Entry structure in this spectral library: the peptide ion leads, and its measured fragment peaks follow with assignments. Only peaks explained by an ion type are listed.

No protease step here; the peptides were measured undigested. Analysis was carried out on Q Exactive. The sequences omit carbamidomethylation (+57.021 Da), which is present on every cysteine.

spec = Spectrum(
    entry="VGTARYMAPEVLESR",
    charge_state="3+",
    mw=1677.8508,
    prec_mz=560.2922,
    mz=[157.097, 169.098, 175.119, 199.108, 215.139, 227.103, 243.134, 245.125, 262.151, 326.171, 391.193, 406.219, 415.226, 485.283, 504.279, 603.347, 648.346, 711.364, 714.381, 732.389, 761.890, 779.387, 790.399, 822.434, 829.443, 832.414, 850.424, 900.481, 1048.524, 1076.518],
    intensity=[10, 8, 20, 34, 29, 44, 16, 7, 66, 17, 34, 8, 34, 11, 77, 100, 10, 10, 16, 67, 19, 26, 66, 60, 98, 13, 98, 9, 10, 30],
    assignment=["b2", "internal AP", "y1", "internal PE-CO", "internal LE-CO", "internal PE", "internal LE", "y2-NH3", "y2", "internal PEV", "y3", "y7-H2O 2+", "y7 2+", "b5", "y4", "y5", "b6", "y12 2+", "y6-H2O", "y6", "y13 2+", "b7", "y14 2+", "a8", "y7", "b8-H2O", "b8", "y8", "a10", "b10"]
)
Confidence in the match: 0.99

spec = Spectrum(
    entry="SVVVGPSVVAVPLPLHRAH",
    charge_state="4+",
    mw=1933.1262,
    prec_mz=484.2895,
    mz=[143.118, 156.077, 159.113, 169.098, 169.134, 171.113, 171.150, 183.150, 185.093, 187.108, 197.129, 199.144, 211.144, 224.103, 242.114, 251.150, 256.166, 260.641, 266.150, 268.166, 270.181, 284.161, 286.177, 341.182, 365.709, 383.216, 385.245, 424.255, 442.266, 470.778, 498.301, 504.304, 520.274, 520.313, 555.832, 605.365, 608.342, 633.358, 707.410, 725.420, 730.412, 843.494, 940.548, 1110.656],
    intensity=[12, 8, 63, 3, 7, 13, 14, 42, 8, 37, 5, 5, 19, 7, 5, 3, 6, 6, 3, 6, 5, 5, 21, 5, 75, 7, 5, 4, 6, 36, 3, 3, 23, 8, 7, 3, 8, 9, 6, 3, 100, 5, 62, 5],
    assignment=["internal VA-CO", "y1", "a2", "b2-H2O", "internal VP-CO", "internal VA", "internal VV-CO", "internal PL-CO", "internal PS", "b2", "internal VP", "internal VV", "internal PL", "internal GPS-H2O", "internal GPS", "internal LH", "internal VVG", "y4 2+", "internal PSV-H2O", "b3-H2O", "internal VVA", "internal PSV", "b3", "internal VGPS", "y6 2+", "y3", "b4", "b5-H2O", "b5", "y8 2+", "y14 3+", "internal PLHR", "y4", "y9 2+", "y10 2+", "y11 2+", "b7-H2O", "y5", "b8-H2O", "b8", "y6", "y7", "y8", "y10"]
)
Confidence in the match: 0.99